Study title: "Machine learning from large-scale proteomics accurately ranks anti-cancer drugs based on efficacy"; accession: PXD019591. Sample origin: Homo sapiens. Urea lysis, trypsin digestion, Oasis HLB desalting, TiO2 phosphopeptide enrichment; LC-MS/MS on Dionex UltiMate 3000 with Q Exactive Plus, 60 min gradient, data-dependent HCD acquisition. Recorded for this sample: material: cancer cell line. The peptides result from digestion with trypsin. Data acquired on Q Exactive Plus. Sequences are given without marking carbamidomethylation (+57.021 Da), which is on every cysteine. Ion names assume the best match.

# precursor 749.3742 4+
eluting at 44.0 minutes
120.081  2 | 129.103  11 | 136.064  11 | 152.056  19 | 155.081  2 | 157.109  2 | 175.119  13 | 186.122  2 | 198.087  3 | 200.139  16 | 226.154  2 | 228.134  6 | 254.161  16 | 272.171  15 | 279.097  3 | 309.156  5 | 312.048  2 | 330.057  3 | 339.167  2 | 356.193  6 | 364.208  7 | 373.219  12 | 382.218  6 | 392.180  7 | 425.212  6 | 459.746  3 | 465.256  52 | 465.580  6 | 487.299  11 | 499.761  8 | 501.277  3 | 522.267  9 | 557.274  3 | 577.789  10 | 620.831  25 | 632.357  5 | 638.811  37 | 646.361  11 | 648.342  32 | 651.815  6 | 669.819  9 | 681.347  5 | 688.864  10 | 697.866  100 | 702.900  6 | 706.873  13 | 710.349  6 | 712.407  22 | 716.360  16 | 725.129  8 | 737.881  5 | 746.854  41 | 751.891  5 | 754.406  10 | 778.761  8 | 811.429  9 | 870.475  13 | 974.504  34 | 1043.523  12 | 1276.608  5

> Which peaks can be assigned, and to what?
y1 +R 175.12, y4 +PSK 487.30, y6 +PQ 712.41, y12(2+) 669.82, y14(2+) +PG 746.85, y25(4+) 710.35, b2 +RP 254.16, b3 +Q 382.22, b8(2+) 499.76, b9(2+) +D 557.27, b10 +Y 1276.61, b10(2+) 638.81, b12(2+) +LL 751.89, y1-18 157.11, y3-17 373.22, y8-98(2+) 459.75, y12-98(2+) 620.83, y14-98(2+) 697.87, y15-98(2+) 754.41, b3-18 364.21, b4-98 465.26, b11-98(2+) 646.36, b12-98(2+) 702.90, int PG 155.08, int PK 226.15, int DY 279.10, int PGPG 309.16, int IDY 392.18

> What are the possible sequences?
RPQT[+79.9663]PPKIDYLLPGPGPAHS[+79.9663]PQPSKR (confidence 0.99)